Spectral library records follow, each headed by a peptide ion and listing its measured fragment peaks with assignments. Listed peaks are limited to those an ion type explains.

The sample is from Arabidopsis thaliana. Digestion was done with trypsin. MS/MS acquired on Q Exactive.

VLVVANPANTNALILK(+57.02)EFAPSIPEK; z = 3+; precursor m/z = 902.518
(129.104 6) y1-H2O
(141.103 5) int PA-CO
(147.114 11) y1
(169.099 8) int PA
(171.114 5) int VA
(171.150 11) int VV-CO
(185.166 42) a2
(199.109 6) int PE-CO
(199.146 13) int VV
(212.105 5) int NP
(213.161 96) b2
(227.104 11) int PE
(258.147 5) y2-H2O
(270.182 15) int VVA
(276.158 5) y2
(283.141 12) int ANP
(285.158 10) int VAN
(312.230 63) b3
(355.199 6) y3-H2O
(373.210 100) y3
(411.300 8) b4
(482.337 6) b5
(569.271 10) int PANTNA
(670.381 47) y6
(741.417 12) y7
(888.489 13) y8
(971.533 7) y17++
(1017.535 16) y9
(1047.083 8) y19-NH3++
(1055.585 37) y19++
(1112.620 9) y20++
(1148.131 6) y21++
(1202.647 16) y10
(1315.733 22) y11
(1428.824 13) y12
(1541.888 7) y13
(1542.885 8) y13 isotope
Match probability: 90%